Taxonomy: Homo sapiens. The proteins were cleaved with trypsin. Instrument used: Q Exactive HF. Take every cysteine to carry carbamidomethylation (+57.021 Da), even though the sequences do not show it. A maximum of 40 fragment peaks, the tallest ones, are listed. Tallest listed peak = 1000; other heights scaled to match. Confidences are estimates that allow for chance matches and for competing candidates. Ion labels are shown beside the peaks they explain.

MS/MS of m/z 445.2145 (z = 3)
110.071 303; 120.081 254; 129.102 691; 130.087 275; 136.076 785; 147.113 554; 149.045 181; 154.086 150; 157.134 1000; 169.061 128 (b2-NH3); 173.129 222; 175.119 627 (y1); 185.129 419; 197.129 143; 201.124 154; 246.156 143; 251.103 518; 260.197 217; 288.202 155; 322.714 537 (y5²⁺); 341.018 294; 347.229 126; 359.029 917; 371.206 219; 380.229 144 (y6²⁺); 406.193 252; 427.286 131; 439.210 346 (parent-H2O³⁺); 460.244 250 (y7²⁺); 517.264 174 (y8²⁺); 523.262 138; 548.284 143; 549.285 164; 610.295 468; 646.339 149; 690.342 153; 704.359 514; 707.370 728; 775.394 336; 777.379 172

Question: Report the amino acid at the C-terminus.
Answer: It is arginine (R).

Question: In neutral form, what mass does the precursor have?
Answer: That works out to 1332.622 Da: (m/z − 1.00728) × 3.

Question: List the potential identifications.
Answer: QGDNCDSIIRR (0.99)

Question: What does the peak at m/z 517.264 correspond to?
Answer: m/z 517.264 corresponds to y8²⁺, i.e. the last 8 residues (NCDSIIRR), charge 2+.

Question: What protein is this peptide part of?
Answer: Leucine--tRNA ligase, cytoplasmic (LARS1, Q9P2J5), residues 1089 to 1099.

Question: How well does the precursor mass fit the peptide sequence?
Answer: Theory gives m/z 445.2141; the error is then +0.9 ppm.